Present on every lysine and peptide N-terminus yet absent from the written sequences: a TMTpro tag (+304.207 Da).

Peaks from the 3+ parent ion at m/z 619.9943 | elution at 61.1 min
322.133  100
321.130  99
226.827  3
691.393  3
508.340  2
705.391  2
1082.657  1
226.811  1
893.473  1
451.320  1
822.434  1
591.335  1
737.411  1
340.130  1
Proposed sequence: SELGMAPMNDGK (strong)
Modifications: only the fixed ones
Elemental formula: C66[13C]14H134N16[15N]4O25S2
Theoretical neutral mass: 1856.9622 Da
Explained intensity: 4%
Bonds covered: 6 of 11
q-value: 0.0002
Source protein: Ribosome-recycling factor (frr, P61302)
Protein positions: 86-97
Order not fixed by the main ion series: S1-G4, P7-M8, N9-D10
Matched peaks:
322.133  100 [unassigned]
321.130  99 [unassigned]
226.827  3 [unassigned]
691.393  3 [b4]
508.340  2 [y2]
705.391  2 [unassigned]
1082.657  1 [unassigned]
226.811  1 [unassigned]
893.473  1 [b6]
451.320  1 [y1]
822.434  1 [b5]
591.335  1 [unassigned]
737.411  1 [y4]
340.130  1 [unassigned]

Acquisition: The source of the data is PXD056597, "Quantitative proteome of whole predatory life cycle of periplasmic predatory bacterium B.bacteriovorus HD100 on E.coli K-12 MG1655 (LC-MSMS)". Source organism: Bdellovibrio bacteriovorus HD100. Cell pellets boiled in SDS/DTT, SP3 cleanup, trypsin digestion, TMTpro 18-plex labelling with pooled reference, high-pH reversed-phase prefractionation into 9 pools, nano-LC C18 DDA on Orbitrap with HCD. Sample conditions: strain: HD100 and K-12 MG1655; material: cell pellet; genotype: wild type; medium: Ca/HEPES buffer. Protease used: trypsin. Which instrument? Orbitrap Fusion Lumos.